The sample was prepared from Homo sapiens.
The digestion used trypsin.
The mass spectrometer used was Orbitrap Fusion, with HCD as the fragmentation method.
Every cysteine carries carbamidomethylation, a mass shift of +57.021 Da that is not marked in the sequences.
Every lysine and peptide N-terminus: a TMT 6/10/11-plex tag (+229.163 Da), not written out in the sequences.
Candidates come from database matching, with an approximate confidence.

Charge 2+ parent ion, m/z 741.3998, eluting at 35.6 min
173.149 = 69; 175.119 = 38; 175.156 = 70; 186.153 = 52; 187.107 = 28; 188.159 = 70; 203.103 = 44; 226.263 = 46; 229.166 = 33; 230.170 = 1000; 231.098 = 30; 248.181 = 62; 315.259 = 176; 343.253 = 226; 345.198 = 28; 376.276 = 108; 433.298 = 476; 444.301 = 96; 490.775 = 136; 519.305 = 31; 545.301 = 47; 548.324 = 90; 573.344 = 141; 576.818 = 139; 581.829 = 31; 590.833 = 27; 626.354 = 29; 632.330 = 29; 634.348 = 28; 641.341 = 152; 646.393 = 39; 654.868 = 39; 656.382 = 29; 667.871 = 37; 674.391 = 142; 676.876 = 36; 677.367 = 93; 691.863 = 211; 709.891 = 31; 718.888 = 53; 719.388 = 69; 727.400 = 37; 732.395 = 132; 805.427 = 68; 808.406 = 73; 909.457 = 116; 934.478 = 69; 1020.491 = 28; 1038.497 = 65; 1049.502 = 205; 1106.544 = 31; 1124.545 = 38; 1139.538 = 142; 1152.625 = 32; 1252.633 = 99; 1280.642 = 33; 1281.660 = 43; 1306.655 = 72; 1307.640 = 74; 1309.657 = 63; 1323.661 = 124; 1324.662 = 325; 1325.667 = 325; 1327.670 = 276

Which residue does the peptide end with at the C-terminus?
K, lysine.

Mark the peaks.
y1 +K at 376.276, y2 +G at 433.298, y3 +D at 548.324, y4 +E at 677.367, y5 +M at 808.406, y6 +T at 909.457, y7 +E at 1038.497, y8 +T at 1139.538, b1 +L at 343.253, b2 +T at 444.301, b3 +E at 573.344, b4 +T at 674.391, b5 +M at 805.427, b6 +E at 934.478, b7 +D at 1049.502, y7-18 at 1020.491, b4-18 at 656.382, a1 at 315.259, a4 at 646.393, precursor-18^2+ at 732.395, whole tag at 230.170

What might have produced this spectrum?
1) LTETMEDGK | 0.99

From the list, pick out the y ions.
y1, y2, y3, y4, y5, y6, y7 and y8.

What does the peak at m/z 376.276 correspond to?
Peak at m/z 376.276, assigned y1: the last residue (K), charge 1+.

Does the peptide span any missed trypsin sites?
No.